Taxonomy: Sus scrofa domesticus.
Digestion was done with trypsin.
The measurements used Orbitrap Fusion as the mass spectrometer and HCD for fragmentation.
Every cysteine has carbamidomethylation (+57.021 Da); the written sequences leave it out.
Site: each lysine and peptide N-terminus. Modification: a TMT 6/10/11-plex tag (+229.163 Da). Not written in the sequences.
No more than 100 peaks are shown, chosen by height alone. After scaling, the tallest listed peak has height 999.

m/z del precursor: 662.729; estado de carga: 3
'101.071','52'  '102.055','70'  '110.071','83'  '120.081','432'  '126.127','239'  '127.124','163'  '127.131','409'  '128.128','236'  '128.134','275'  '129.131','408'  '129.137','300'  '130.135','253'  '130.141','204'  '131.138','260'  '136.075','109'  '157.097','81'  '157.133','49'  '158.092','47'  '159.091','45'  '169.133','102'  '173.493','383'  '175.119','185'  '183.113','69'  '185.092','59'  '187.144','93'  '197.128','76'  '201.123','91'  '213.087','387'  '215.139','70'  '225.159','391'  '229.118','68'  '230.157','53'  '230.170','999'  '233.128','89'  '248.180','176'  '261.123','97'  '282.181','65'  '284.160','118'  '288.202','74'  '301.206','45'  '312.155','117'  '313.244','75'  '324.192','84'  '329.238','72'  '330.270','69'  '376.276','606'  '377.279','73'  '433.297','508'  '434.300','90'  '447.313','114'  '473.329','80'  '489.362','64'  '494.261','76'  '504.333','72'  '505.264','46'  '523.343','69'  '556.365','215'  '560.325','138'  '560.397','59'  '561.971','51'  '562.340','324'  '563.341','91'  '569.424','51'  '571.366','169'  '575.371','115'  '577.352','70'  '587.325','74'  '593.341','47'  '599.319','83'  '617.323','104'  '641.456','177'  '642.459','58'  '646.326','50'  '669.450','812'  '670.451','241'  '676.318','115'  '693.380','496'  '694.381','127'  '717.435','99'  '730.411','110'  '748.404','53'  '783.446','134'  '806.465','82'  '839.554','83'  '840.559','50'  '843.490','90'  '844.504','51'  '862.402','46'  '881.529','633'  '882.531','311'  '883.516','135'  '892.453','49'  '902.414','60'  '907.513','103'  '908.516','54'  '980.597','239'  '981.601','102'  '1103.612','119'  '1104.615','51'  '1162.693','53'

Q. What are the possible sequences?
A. VIGGLPDVVTIMEGK, firm, 99%

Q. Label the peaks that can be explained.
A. 376.28 is y1, 433.30 is y2, 562.34 is y3, 693.38 is y4, 806.47 is y5, 907.51 is y6, 329.24 is b1, 556.37 is b4, 669.45 is b5, 881.53 is b7, 980.60 is b8, 1162.69 is b10-H2O, 641.46 is a5, 312.16 is PDV internal, 102.06 is imm. E, 230.17 is tag ion, 126.13 is reporter, 127.12 is reporter, 127.13 is reporter, 128.13 is reporter, 128.13 is reporter, 129.13 is reporter, 129.14 is reporter, 130.14 is reporter, 130.14 is reporter, 131.14 is reporter, 377.28 is y1 isotope, 434.30 is y2 isotope, 563.34 is y3 isotope, 642.46 is a5 isotope, 670.45 is b5 isotope, 694.38 is y4 isotope, 882.53 is b7 isotope, 908.52 is y6 isotope, 981.60 is b8 isotope

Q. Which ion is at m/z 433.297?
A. m/z 433.297 corresponds to y2, i.e. the last 2 residues (GK), charge 1+.

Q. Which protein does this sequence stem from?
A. Myomesin 2 (MYOM2, A0A8D1E6J6), residues 1368 to 1382 (not unique: other genes encoding it, 1).